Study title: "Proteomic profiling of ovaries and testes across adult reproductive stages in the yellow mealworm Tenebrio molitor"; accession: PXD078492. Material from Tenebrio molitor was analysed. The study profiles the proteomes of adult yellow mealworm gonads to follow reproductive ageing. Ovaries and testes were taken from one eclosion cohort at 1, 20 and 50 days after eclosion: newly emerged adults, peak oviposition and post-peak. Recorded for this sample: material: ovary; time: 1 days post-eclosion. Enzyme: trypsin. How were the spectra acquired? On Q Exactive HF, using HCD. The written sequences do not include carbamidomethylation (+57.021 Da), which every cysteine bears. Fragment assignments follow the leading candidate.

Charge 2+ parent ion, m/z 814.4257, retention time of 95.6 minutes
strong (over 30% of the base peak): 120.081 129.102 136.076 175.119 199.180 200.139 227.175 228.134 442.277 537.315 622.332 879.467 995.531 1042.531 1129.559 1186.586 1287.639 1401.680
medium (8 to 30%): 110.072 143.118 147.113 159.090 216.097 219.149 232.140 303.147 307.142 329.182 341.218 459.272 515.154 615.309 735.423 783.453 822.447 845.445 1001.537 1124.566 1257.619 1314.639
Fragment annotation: 175.119 -> y1, 537.315 -> y5, 783.453 -> y7, 995.531 -> y9, 1124.566 -> y10, 1287.639 -> y11, 228.134 -> b2, 341.218 -> b3, 615.309 -> b5-18, 200.139 -> a2, 120.081 -> F immonium, 136.076 -> Y immonium
Assignment: QVIYEPDFVPPPAR (confident)
Modifications: none
Monoisotopic mass: 1626.8406 Da
Explained intensity: 35%
Bonds covered: 7 of 13
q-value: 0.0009
From protein: RING-type E3 ubiquitin transferase (GEV33_009226, A0A8J6HFR7)
Location: 552-565
Precursor neutral mass: 1626.837 Da